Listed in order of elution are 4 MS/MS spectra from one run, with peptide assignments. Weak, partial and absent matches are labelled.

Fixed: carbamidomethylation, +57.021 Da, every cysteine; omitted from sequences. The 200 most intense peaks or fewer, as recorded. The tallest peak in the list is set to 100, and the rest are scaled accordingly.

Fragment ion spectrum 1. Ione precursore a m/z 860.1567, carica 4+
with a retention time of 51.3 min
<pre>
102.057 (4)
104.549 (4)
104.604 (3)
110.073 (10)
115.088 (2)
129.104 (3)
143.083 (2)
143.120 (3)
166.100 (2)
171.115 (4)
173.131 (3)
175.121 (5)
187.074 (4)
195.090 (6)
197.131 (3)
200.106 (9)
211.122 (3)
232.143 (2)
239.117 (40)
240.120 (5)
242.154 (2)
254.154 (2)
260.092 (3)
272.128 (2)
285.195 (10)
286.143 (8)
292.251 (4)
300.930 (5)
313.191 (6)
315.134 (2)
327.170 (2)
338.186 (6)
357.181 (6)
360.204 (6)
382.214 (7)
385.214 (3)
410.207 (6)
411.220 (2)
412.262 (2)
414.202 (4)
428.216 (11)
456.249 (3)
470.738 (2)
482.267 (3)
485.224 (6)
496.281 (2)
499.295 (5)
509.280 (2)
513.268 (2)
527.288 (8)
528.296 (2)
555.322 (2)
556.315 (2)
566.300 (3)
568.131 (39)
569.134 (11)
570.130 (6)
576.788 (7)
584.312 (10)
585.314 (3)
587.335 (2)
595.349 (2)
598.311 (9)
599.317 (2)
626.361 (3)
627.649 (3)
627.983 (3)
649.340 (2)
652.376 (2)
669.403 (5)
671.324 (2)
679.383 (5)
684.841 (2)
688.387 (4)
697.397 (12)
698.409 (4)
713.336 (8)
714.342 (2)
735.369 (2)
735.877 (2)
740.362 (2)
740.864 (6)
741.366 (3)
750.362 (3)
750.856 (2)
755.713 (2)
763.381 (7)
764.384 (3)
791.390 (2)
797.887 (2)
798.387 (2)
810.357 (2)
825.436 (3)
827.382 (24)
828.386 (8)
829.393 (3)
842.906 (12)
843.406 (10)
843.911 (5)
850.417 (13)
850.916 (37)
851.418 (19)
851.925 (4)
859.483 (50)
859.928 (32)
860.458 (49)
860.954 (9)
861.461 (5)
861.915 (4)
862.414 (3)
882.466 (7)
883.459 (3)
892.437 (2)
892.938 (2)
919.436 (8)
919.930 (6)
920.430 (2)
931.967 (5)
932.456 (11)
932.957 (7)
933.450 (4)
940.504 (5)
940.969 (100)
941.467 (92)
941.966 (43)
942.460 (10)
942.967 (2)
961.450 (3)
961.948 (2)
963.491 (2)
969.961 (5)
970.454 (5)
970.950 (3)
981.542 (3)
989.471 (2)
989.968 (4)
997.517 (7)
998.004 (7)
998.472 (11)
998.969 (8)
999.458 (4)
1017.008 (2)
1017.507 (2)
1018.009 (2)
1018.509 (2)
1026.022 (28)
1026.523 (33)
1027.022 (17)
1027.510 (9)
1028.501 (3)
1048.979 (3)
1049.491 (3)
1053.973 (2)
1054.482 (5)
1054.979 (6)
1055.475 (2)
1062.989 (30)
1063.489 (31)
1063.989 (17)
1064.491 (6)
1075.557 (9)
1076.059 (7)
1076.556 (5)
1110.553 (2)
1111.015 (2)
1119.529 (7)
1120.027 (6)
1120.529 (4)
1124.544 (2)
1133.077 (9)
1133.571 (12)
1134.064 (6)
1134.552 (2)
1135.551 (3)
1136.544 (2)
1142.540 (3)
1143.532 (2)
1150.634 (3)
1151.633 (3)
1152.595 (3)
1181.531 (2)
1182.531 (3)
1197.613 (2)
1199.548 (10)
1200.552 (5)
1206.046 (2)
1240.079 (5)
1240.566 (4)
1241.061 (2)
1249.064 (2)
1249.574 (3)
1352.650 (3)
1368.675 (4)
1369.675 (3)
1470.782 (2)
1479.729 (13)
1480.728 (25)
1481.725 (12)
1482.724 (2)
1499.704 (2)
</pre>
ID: LGEFSHSMLNHVQNQDTGEIGDSLNDLM[+15.9949]YR via the M+1 peak
Estimated confidence: near certain
Neutral mass: 3436.598 Da (M+1 peak)
Peak annotations:
immonium E 102.057
immonium H 110.073
a2 143.120
b2 171.115
y1 175.121
int. GDS 260.092
int. IGD 286.143
y2 338.186
int. GEIG 357.181
int. LNDL 456.249
y7++ 470.738
y3 485.224
y4 598.311
y4 isotope 599.317
y5-CH4SO 649.340
b6 671.324
y5 713.336
y5 isotope 714.342
b13++ 740.864
b13++ isotope 741.366
y6-CH4SO 763.381
y6-CH4SO isotope 764.384
b14++ 797.887
b14++ isotope 798.387
y6-NH3 810.357
y6 827.382
y6 isotope 828.386
y6 2nd isotope 829.393
parent-CH4SO++++ 843.911
b15++ 861.915
b15++ isotope 862.414
b16++ 919.436
b16++ isotope 919.930
b16++ 2nd isotope 920.430
b17-NH3++ 961.450
b17-NH3++ isotope 961.948
b17++ 969.961
b17++ isotope 970.454
b17++ 2nd isotope 970.950
b18-H2O++ 989.471
b18-H2O++ isotope 989.968
b18++ 998.472
b18++ isotope 998.969
y8 1027.510
b19-H2O++ 1053.973
b19-NH3++ 1054.482
b19-NH3++ isotope 1054.979
b19-NH3++ 2nd isotope 1055.475
b19++ 1062.989
b19++ isotope 1063.489
b19++ 2nd isotope 1063.989
b19++ 3rd isotope 1064.491
b20-NH3++ 1111.015
b20++ 1119.529
b20++ isotope 1120.027
b20++ 2nd isotope 1120.529
y10-CH4SO 1135.551
y10-CH4SO isotope 1136.544
y9 1142.540
y10-H2O 1181.531
y10-NH3 1182.531
y10 1199.548
y10 isotope 1200.552
b23-H2O++ 1240.079
b23++ 1249.064
b23++ isotope 1249.574
b12 1352.650
b13 1480.728
b13 isotope 1481.725
b13 2nd isotope 1482.724

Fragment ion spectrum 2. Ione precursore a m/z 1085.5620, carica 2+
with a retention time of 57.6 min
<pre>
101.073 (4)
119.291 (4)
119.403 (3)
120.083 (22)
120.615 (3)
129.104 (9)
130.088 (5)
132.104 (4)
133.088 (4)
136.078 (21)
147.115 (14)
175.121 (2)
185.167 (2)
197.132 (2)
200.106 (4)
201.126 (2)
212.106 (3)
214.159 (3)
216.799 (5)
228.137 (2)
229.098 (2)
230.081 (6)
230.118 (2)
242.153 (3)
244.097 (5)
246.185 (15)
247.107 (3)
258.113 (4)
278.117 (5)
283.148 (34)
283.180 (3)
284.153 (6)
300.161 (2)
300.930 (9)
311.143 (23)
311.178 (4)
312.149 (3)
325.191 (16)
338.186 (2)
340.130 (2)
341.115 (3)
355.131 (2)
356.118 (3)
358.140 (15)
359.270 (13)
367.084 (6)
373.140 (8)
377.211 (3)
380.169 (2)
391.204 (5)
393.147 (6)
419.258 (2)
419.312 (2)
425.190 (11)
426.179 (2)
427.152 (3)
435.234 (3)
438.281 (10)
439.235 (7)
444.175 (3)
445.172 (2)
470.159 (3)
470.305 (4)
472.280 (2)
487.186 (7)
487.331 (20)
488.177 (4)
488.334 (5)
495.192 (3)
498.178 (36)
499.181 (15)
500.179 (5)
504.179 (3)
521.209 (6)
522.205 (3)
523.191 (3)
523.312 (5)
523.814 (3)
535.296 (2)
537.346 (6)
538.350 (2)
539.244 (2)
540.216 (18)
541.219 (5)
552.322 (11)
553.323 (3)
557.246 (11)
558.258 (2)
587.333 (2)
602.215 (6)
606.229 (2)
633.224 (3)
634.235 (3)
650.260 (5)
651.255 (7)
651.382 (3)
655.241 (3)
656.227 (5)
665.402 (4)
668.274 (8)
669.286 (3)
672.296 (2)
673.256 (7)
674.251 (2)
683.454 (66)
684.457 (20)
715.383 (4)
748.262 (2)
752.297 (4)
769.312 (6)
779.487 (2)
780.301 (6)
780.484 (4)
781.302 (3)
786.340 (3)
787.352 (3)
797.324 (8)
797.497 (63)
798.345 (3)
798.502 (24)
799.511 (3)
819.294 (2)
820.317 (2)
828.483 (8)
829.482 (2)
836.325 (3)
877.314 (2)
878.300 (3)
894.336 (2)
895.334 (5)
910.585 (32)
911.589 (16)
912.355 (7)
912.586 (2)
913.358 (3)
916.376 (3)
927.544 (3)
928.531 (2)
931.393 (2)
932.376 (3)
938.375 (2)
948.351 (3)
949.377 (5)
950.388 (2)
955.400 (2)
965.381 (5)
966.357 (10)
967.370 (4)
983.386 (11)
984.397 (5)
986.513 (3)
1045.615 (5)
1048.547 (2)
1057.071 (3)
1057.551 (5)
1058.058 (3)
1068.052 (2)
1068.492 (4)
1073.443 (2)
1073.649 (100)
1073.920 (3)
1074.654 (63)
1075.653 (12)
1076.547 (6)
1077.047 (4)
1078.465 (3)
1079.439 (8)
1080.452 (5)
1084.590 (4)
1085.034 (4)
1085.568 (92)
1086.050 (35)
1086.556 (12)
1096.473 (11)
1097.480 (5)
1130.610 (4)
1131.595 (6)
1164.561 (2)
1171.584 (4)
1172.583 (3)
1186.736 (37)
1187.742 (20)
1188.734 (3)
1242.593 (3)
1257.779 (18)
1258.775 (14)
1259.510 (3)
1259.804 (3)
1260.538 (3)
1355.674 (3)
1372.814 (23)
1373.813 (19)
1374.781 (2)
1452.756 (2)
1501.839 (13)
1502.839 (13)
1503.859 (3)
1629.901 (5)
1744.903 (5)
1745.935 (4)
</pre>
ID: FYNDQEDAIYINPVQIVK via the M+1 peak
Estimated confidence: near certain
Neutral mass: 2169.109 Da (M+1 peak)
Peak annotations:
immonium Q 101.073
immonium F 120.083
y1-H2O 129.104
y1-NH3 130.088
immonium Y 136.078
y1 147.115
int. PV 197.132
int. NP 212.106
int. QI-CO 214.159
int. IN 228.137
int. ND 230.081
int. QE-CO 230.118
int. QI 242.153
int. DQ 244.097
y2 246.185
int. QE 258.113
int. YN 278.117
a2 283.148
a2 isotope 284.153
int. DAI 300.161
b2 311.143
int. NPV 311.178
b2 isotope 312.149
int. INP 325.191
int. DQE-H2O 355.131
int. NDQ 358.140
y3 359.270
int. DQE 373.140
int. YIN 391.204
int. YND 393.147
b3 425.190
int. NPVQ 439.235
int. QEDA 444.175
y4-NH3 470.305
int. NDQE 487.186
y4 487.331
y4 isotope 488.334
int. YNDQ 521.209
b4-H2O 522.205
b4-NH3 523.191
int. PVQIV 537.346
int. PVQIV isotope 538.350
b4 540.216
b4 isotope 541.219
b5-H2O 650.260
b5-NH3 651.255
b5 668.274
y6 683.454
y6 isotope 684.457
b6-NH3 780.301
b6-NH3 isotope 781.302
b6 797.324
y7 797.497
y7 isotope 798.502
y7 2nd isotope 799.511
b7-H2O 894.336
b7-H2O isotope 895.334
y8 910.585
y8 isotope 911.589
b7 912.355
y8 2nd isotope 912.586
b7 isotope 913.358
b8-H2O 965.381
b8-NH3 966.357
b8 983.386
b8 isotope 984.397
y9 1073.649
y9 isotope 1074.654
y9 2nd isotope 1075.653
parent-NH3++ 1076.547
parent-NH3++ isotope 1077.047
b9-H2O 1078.465
b9-NH3 1079.439
b9-NH3 isotope 1080.452
b9 1096.473
b9 isotope 1097.480
y10 1186.736
y10 isotope 1187.742
y11 1257.779
y11 isotope 1258.775
y12 1372.814
y12 isotope 1373.813
y13 1501.839
y13 isotope 1502.839
y14 1629.901

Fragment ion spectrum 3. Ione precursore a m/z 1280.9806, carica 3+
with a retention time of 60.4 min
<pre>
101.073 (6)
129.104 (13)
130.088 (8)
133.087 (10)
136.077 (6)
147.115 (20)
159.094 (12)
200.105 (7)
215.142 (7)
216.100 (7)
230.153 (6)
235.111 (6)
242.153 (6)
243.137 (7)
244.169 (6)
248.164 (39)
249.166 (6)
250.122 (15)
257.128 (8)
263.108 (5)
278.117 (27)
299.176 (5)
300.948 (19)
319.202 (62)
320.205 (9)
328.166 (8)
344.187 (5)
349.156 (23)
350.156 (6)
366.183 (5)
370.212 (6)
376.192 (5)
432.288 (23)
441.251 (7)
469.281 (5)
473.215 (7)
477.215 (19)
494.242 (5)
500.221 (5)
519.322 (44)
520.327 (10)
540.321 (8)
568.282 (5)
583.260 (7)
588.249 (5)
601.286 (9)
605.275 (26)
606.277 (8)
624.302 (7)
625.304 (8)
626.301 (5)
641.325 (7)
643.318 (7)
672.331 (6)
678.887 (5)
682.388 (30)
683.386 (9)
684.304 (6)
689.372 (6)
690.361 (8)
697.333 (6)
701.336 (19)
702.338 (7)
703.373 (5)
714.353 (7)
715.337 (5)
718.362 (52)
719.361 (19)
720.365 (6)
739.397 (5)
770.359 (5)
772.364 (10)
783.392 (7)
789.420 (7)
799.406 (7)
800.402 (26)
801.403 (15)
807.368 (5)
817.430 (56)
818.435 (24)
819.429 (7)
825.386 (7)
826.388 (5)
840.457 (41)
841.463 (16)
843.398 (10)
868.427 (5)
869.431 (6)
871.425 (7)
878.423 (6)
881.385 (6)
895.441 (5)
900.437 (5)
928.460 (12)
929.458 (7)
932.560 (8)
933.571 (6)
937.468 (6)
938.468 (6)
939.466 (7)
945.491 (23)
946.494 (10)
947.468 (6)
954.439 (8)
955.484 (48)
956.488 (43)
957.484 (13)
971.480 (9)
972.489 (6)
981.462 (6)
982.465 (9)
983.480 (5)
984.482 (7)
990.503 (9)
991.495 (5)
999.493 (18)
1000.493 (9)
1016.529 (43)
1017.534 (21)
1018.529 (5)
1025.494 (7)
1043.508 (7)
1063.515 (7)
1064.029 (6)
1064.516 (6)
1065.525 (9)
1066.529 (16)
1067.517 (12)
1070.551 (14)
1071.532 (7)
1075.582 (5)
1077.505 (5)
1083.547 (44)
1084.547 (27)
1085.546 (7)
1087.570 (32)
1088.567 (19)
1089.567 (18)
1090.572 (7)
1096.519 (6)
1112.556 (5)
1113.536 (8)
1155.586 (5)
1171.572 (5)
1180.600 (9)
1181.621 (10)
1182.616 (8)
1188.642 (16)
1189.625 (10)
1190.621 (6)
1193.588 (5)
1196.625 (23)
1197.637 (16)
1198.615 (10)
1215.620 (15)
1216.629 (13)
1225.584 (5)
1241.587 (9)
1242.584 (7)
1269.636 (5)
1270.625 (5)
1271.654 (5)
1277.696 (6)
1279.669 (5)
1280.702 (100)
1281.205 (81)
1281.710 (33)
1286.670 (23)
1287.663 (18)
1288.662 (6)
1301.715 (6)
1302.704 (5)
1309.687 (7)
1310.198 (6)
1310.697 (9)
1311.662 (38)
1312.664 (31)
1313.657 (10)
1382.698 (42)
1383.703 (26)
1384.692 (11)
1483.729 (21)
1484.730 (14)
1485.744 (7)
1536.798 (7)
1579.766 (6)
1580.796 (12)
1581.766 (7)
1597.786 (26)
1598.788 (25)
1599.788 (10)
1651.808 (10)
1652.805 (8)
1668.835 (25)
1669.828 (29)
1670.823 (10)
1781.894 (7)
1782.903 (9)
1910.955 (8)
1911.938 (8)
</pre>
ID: NYAQQLVQAAQAGNQETIEIANTADLQDGTYSLATK via the M+2 peak
Estimated confidence: likely
Alternatives: NYAQQLVQAAQAGN[+0.9840]QETIEIANTADLQDGTYSLATK via the M+1 peak (long shot)
The 1 Da shift has two readings: isotope or deamidation.
Neutral mass: 3839.920 Da (M+2 peak)
Peak annotations (first sequence):
immonium Q 101.073
y1-H2O 129.104
y1-NH3 130.088
immonium Y 136.077
y1 147.115
int. AQ 200.105
int. TI 215.142
int. NT 216.100
y2-H2O 230.153
int. YA 235.111
int. QL 242.153
int. IE 243.137
y2 248.164
y2 isotope 249.166
a2 250.122
int. QQ 257.128
b2 278.117
int. VQA 299.176
y3 319.202
y3 isotope 320.205
int. AQQ 328.166
int. ETI 344.187
b3 349.156
b3 isotope 350.156
int. QQL 370.212
y4 432.288
int. AQQL 441.251
int. QQLV 469.281
b4 477.215
y5 519.322
y5 isotope 520.327
b5-NH3 588.249
b5 605.275
b5 isotope 606.277
y6 682.388
y6 isotope 683.386
b6-NH3 701.336
b6-NH3 isotope 702.338
b6 718.362
b6 isotope 719.361
b6 2nd isotope 720.365
y15++ 799.406
b7-NH3 800.402
b7-NH3 isotope 801.403
b7 817.430
b7 isotope 818.435
y8 840.457
y8 isotope 841.463
b8-NH3 928.460
b8-NH3 isotope 929.458
y9-H2O 937.468
y9-NH3 938.468
y9-NH3 isotope 939.466
b8 945.491
b8 isotope 946.494
y18-NH3++ 947.468
y9 955.484
y9 isotope 956.488
y9 2nd isotope 957.484
b9-NH3 999.493
b9-NH3 isotope 1000.493
b9 1016.529
b9 isotope 1017.534
b9 2nd isotope 1018.529
y10-H2O 1065.525
y10-NH3 1066.529
b10-NH3 1070.551
y10 1083.547
y10 isotope 1084.547
y10 2nd isotope 1085.546
b10 1087.570
b10 isotope 1088.567
b10 2nd isotope 1089.567
b10 3rd isotope 1090.572
y11 1196.625
y11 isotope 1197.637
b11 1215.620
b11 isotope 1216.629
b12-NH3 1269.636
b12 1286.670
b12 isotope 1287.663
b12 2nd isotope 1288.662
y12 1311.662
y12 isotope 1312.664
y12 2nd isotope 1313.657
y13 1382.698
y13 isotope 1383.703
y15-H2O 1579.766
y15 1597.786
y15 isotope 1598.788
y15 2nd isotope 1599.788
y16-NH3 1651.808
y16-NH3 isotope 1652.805
y16 1668.835
y16 isotope 1669.828
y16 2nd isotope 1670.823
y18 1910.955

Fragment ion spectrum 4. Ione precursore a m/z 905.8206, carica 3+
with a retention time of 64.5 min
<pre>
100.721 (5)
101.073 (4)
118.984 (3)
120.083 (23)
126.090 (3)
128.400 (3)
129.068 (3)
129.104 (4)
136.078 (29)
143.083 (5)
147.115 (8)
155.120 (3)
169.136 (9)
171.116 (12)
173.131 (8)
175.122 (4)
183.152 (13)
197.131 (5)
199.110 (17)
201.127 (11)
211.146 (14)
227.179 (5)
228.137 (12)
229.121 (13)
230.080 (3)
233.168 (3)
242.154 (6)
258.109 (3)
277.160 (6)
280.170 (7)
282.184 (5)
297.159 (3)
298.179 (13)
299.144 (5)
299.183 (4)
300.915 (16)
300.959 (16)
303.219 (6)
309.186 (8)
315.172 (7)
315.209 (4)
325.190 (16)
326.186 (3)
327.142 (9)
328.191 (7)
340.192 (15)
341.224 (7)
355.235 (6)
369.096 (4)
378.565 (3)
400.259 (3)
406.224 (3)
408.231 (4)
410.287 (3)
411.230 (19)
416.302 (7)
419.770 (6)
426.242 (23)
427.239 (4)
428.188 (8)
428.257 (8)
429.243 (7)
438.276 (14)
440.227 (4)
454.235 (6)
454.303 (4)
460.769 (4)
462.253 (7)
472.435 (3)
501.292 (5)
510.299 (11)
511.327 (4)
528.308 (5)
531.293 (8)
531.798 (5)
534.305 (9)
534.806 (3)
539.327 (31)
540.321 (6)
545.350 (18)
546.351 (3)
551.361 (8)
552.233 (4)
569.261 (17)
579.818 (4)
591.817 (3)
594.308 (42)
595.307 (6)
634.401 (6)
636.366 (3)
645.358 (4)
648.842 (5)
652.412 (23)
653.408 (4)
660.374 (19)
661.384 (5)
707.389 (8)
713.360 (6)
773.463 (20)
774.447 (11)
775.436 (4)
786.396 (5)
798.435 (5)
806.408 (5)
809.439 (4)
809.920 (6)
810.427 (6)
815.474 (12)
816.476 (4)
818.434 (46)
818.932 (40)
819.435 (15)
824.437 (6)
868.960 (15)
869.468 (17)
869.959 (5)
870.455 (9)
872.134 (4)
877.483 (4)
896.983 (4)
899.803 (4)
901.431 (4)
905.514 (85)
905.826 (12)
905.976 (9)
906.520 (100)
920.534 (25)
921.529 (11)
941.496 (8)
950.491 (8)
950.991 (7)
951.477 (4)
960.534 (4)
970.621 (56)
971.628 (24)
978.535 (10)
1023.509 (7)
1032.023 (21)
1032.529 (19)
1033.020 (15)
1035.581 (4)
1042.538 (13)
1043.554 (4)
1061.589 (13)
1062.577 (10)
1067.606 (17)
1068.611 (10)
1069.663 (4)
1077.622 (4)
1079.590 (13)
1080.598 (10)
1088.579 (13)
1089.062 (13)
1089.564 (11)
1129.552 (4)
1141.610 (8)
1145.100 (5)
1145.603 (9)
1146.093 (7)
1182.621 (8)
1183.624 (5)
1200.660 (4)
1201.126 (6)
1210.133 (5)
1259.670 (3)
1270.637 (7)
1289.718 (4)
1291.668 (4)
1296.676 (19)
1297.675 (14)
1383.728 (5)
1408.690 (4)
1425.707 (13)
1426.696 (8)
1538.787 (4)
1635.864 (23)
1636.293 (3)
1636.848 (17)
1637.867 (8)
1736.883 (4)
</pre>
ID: TPVQLIYYTPLENDFFIDELRK via the M+1 peak
Estimated confidence: near certain
Neutral mass: 2714.440 Da (M+1 peak)
Peak annotations:
immonium Q 101.073
immonium F 120.083
y1-H2O 129.104
immonium Y 136.078
y1 147.115
int. PV-CO 169.136
a2 171.116
int. PL-CO 183.152
int. PV 197.131
b2 199.110
int. ID-CO 201.127
int. PL 211.146
int. LI 227.179
int. VQ 228.137
int. ID 229.121
int. ND 230.080
int. QL 242.154
int. IY 277.160
b3-H2O 280.170
b3 298.179
b3 isotope 299.183
y2 303.219
int. PVQ 325.190
int. PLE 340.192
int. VQL 341.224
b4-H2O 408.231
y3 416.302
b4 426.242
int. YYT 428.188
int. PVQL 438.276
int. IYY 440.227
int. PLEN 454.235
y7++ 460.769
a5 511.327
y8++ 534.305
y8++ isotope 534.806
b5 539.327
y4 545.350
y4 isotope 546.351
int. PVQLI 551.361
int. PLEND 569.261
y9++ 591.817
b6-H2O 634.401
y10++ 648.842
b6 652.412
y5 660.374
y5 isotope 661.384
y11++ 713.360
y6 773.463
y13-H2O++ 809.439
y13-NH3++ 809.920
y13-NH3++ isotope 810.427
b7 815.474
b7 isotope 816.476
y13++ 818.434
y13++ isotope 818.932
y13++ 2nd isotope 819.435
y14++ 868.960
y14++ isotope 869.468
parent-NH3+++ 899.803
y7 920.534
y15-H2O++ 941.496
y15++ 950.491
y15++ isotope 950.991
b8-H2O 960.534
b8 978.535
y16-NH3++ 1023.509
y16++ 1032.023
y16++ isotope 1032.529
b9-H2O 1061.589
b9-NH3 1062.577
y8 1067.606
y8 isotope 1068.611
b9 1079.590
b9 isotope 1080.598
y17++ 1088.579
y18++ 1145.100
y18++ isotope 1145.603
y9 1182.621
y9 isotope 1183.624
b11 1289.718
y10 1296.676
y10 isotope 1297.675
y11-NH3 1408.690
y11 1425.707
y12 1538.787
y13 1635.864
y14 1736.883

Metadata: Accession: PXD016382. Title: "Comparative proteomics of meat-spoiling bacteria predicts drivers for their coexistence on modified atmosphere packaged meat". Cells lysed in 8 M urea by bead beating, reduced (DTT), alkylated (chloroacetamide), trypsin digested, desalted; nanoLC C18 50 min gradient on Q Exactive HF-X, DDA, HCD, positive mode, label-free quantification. The proteins underwent trypsin digestion. The measurements used Q Exactive HF-X as the mass spectrometer and HCD for fragmentation.